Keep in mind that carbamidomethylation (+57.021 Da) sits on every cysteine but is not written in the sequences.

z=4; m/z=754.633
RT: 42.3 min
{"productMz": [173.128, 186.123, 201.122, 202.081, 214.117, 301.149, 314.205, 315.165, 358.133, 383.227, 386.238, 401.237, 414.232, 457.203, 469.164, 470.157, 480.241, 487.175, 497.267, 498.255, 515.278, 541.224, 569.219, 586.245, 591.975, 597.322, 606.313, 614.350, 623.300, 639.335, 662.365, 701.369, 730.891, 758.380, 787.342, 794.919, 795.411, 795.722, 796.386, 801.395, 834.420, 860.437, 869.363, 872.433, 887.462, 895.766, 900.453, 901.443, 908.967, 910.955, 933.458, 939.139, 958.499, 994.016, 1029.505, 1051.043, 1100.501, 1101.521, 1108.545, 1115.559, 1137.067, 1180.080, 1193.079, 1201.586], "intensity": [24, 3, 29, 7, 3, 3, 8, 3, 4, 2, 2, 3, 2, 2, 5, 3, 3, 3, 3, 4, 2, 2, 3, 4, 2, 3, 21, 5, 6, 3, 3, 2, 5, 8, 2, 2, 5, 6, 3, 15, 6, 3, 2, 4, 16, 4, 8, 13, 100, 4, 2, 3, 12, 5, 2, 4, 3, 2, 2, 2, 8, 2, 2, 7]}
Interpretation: SLLSNVEGDNAVPMQHNNRPTQPLK[Carbamyl]GR
Match confidence: more likely than not, 80%
Interpreted peaks:
173.128 → a2+
186.123 → int NV-CO
201.122 → b2+
202.081 → int SN
214.117 → int NV
301.149 → int SNV
314.205 → b3+
315.165 → int LSN
358.133 → int GDNA
383.227 → b4-H2O+
401.237 → b4+
414.232 → int LSNV
497.267 → b5-H2O+
498.255 → b5-NH3+
515.278 → b5+
597.322 → b6-NH3+
606.313 → y15+++
614.350 → b6+
639.335 → y16+++
662.365 → y11++
730.891 → y12++
758.380 → y20+++
794.919 → y13++
801.395 → y21+++
834.420 → y22+++
860.437 → y14++
872.433 → y23+++
900.453 → y15-NH3++
901.443 → y24+++
908.967 → y15++
939.139 → y25+++
958.499 → y16++
994.016 → y17++
1051.043 → y18++
1100.501 → b11+
1108.545 → y19++
1137.067 → y20++
1193.079 → b22-H2O++
1201.586 → y21++

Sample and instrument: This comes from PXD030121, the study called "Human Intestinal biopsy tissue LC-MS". The sample analysed here came from Homo sapiens. Sample details: material: colon biopsy tissue; clinical group: severe ulcerative colitis; treatment: none (no infliximab history). The proteins underwent trypsin digestion. The spectra come from Orbitrap Exploris 480, and fragmentation was by HCD.